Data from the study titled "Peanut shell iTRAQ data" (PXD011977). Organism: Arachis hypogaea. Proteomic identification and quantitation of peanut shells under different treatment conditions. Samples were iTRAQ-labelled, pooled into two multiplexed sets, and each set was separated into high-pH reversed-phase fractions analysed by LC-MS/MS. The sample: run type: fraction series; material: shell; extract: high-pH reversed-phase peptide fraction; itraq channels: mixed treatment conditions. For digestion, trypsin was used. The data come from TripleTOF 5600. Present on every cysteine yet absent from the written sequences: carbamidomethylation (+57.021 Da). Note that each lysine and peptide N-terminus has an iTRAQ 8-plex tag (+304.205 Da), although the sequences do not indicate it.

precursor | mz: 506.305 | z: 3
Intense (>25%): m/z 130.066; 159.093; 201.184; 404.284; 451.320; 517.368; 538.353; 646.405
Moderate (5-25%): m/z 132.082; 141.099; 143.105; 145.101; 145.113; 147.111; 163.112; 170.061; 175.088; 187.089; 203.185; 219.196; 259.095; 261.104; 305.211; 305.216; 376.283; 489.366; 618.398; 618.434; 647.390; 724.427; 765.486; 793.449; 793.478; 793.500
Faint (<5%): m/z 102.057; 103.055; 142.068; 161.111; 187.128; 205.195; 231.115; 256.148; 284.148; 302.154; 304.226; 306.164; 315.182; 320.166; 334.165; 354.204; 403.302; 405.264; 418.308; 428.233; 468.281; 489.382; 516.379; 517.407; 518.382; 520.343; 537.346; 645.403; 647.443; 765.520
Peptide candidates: {"VLEFWSK": 0.99}
Modified residues: only the fixed ones
Molecular formula: C59[13C]14H113N15[15N]2O17
Monoisotopic mass: 1515.8911 Da
Matched intensity: 56%
Bond coverage: 6 of 6
Fragment matches:
| m/z | ion |
|---|---|
| 102.057 | imm E |
| 159.093 | imm W |
| 305.216 | tag ion |
| 354.204 | y3-NH3^2+ |
| 376.283 | a1 |
| 404.284 | b1 |
| 451.320 | y1 |
| 489.366 | a2 |
| 517.368 | b2 |
| 520.343 | y2-H2O |
| 538.353 | y2 |
| 646.405 | b3 |
| 724.427 | y3 |
| 765.486 | a4 |
| 793.478 | b4 |